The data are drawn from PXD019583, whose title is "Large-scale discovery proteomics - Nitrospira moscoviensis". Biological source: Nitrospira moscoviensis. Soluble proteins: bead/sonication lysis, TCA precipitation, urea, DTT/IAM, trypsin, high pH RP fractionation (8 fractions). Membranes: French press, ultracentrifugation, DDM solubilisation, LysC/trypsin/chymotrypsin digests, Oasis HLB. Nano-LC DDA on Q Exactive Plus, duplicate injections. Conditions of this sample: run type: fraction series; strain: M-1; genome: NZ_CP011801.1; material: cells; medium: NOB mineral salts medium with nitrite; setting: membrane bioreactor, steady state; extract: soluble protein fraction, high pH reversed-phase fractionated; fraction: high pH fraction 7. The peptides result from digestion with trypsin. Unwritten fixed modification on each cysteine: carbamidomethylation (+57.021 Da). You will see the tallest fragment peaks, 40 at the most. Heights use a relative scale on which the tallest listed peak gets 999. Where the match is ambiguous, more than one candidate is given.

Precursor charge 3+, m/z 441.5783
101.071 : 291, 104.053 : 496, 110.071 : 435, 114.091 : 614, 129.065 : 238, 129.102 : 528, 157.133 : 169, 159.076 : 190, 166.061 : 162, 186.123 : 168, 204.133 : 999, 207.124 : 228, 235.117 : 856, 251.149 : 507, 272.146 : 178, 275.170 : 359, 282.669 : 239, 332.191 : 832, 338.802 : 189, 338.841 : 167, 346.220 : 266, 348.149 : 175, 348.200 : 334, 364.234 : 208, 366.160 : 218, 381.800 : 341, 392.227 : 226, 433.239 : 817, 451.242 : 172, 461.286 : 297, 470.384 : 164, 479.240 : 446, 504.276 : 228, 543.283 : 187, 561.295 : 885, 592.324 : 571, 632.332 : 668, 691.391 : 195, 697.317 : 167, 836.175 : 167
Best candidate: MPHLLVAGATGAGK
Assignment confidence: high
Runners-up: nothing close
PTMs: none; Molecular formula: C58H99N17O16S; Precursor mass error: -3.5 ppm; Matched intensity: 79%; Bond coverage: 10 of 13; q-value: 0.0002; Protein: DNA translocase FtsK 2 (ftsK, A0A0K2G7I9); Position in protein: 441-454; Taxon: Nitrospira moscoviensis; Measured neutral mass: 1321.713 Da
Peak labels: 101.071 = int(AG-CO), 104.053 = imm(M), 110.071 = imm(H), 129.065 = int(AG), 129.102 = y1-H2O, 159.076 = int(TG), 186.123 = y2-H2O, 204.133 = y2, 207.124 = int(PH-CO), 235.117 = int(PH), 251.149 = int(HL), 272.146 = y7-H2O++, 275.170 = y3, 332.191 = y4, 348.149 = b3-H2O, 348.200 = int(PHL), 364.234 = int(HLL), 366.160 = b3, 433.239 = y5, 461.286 = int(PHLL), 479.240 = b4, 504.276 = y6, 543.283 = y7-H2O, 561.295 = y7, 592.324 = b5, 632.332 = y8, 691.391 = b6